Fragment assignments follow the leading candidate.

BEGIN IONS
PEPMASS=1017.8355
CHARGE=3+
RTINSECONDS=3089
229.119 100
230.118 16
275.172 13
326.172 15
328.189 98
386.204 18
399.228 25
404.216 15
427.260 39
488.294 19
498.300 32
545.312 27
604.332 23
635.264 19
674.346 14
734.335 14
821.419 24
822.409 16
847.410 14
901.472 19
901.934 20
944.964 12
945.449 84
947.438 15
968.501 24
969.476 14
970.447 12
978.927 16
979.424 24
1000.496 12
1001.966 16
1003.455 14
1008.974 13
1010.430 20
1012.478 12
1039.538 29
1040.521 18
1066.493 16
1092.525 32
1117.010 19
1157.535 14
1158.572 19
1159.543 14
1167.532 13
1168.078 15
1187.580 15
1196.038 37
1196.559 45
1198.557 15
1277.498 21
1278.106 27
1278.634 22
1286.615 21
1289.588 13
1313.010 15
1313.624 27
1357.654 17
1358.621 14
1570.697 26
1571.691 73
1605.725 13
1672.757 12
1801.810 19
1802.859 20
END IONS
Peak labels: 229.119 -> b2+; 275.172 -> y2+; 328.189 -> b3+; 386.204 -> y3-H2O+; 404.216 -> y3+; 427.260 -> b4+; 498.300 -> b5+; 604.332 -> y5+; 944.964 -> y16++; 945.449 -> y8+; 1001.966 -> y17++; 1066.493 -> y18++; 1092.525 -> y9+; 1117.010 -> y19++; 1167.532 -> y20++; 1196.038 -> y21++; 1286.615 -> y10+; 1357.654 -> y11+; 1605.725 -> y13+
Peptide: DLVVAYGTTENSPVTFAH[Carbamidomethyl]FPEDTVEQK
Posterior probability: 90%
Other candidates: none
Chemical formula: C136H203N33O47
Theoretical neutral mass: 3050.4509 Da
Cleavages seen: 18 of 26
Protein's organism: Homo sapiens
Measured neutral mass: 3050.485 Da
Order not fixed by the main ion series: D1-L2, S12-V14, T15-F16, P20-D22, T23-V24, Q26-K27

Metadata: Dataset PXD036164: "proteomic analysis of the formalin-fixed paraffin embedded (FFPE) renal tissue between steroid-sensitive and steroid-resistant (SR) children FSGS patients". In terms of species, the sample is from Homo sapiens. The sample: material: kidney biopsy, formalin-fixed paraffin-embedded; clinical group: focal segmental glomerulosclerosis (children). Proteins were subjected to digestion with trypsin. Acquisition: HCD on Q Exactive HF.